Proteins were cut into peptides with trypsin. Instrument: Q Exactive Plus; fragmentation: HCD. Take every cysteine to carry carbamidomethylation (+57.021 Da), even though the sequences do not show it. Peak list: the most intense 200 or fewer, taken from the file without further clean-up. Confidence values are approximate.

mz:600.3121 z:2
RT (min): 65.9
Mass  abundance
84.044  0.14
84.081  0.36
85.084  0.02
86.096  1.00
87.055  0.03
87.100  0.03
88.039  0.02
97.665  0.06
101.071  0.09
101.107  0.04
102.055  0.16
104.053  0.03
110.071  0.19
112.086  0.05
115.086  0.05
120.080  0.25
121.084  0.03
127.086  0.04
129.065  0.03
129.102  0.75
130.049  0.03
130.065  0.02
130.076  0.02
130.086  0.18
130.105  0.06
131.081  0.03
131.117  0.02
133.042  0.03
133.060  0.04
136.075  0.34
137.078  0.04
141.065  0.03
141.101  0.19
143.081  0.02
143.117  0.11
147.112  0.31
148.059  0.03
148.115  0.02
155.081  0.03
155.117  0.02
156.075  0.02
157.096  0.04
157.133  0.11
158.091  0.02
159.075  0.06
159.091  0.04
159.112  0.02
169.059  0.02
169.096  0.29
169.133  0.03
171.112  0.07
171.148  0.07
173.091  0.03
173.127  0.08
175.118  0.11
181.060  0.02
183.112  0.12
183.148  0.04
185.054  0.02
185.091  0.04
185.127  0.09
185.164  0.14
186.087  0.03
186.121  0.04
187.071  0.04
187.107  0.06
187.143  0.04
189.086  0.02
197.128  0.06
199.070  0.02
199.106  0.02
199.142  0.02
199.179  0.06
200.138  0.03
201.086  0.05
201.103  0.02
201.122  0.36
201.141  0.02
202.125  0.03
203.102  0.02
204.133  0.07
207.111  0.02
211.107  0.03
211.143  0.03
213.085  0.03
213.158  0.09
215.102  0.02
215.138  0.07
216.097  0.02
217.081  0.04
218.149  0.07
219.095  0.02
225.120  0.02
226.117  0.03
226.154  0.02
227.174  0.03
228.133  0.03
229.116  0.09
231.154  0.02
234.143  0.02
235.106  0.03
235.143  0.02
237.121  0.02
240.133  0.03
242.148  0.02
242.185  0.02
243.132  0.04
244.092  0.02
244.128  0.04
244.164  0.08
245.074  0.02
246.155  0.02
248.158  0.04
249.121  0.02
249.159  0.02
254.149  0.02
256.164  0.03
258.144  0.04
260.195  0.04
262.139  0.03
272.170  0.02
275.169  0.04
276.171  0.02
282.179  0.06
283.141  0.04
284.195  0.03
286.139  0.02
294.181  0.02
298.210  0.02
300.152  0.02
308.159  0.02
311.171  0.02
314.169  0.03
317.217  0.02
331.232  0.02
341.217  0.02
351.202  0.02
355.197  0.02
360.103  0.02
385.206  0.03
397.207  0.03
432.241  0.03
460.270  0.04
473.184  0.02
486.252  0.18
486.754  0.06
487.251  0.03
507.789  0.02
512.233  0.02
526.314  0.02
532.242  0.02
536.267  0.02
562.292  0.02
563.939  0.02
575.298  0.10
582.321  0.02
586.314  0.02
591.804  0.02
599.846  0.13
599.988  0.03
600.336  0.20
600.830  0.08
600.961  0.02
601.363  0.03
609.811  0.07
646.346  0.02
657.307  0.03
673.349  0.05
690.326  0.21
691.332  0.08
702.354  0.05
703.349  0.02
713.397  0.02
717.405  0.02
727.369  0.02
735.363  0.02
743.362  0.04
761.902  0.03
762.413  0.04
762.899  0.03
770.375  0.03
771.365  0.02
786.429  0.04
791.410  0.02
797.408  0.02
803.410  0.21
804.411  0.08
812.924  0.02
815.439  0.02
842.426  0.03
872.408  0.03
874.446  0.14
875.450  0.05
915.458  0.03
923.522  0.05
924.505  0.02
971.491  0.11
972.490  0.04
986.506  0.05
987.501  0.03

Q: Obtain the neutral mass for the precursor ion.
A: 1198.610 Da, the result of (m/z minus 1.00728) times 2.

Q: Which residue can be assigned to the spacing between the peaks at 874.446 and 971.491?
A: The match is proline (P): gap 97.045, residue mass 97.053.

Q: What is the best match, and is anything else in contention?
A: EVPALDDELAK
Certainty: almost certain, 99%

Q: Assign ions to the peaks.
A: 84.04 (immonium E-H2O), 84.08 (immonium K-NH3), 85.08 (immonium K-NH3 iso1), 86.10 (immonium L/I), 87.10 (immonium L/I iso1), 88.04 (immonium D), 101.11 (immonium K), 102.06 (a1), 129.10 (y1-H2O), 130.09 (y1-NH3), 147.11 (y1), 148.12 (y1 iso1), 200.14 (y2-H2O), 201.12 (a2), 202.13 (a2 iso1), 211.11 (b2-H2O), 218.15 (y2), 229.12 (b2), 282.18 (internal PAL), 300.15 (internal ALD), 308.16 (b3-H2O), 314.17 (internal ELA), 331.23 (y3), 360.10 (internal DDE), 397.21 (b4), 460.27 (y4), 473.18 (internal LDDE), 486.25 (y9²⁺), 486.75 (y9²⁺ iso1), 512.23 (internal PALDD), 575.30 (y5), 690.33 (y6), 691.33 (y6 iso1), 803.41 (y7), 804.41 (y7 iso1), 874.45 (y8), 875.45 (y8 iso1), 971.49 (y9), 972.49 (y9 iso1)

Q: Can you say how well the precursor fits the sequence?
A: Theoretical m/z = 600.3113, thus error = +1.3 ppm.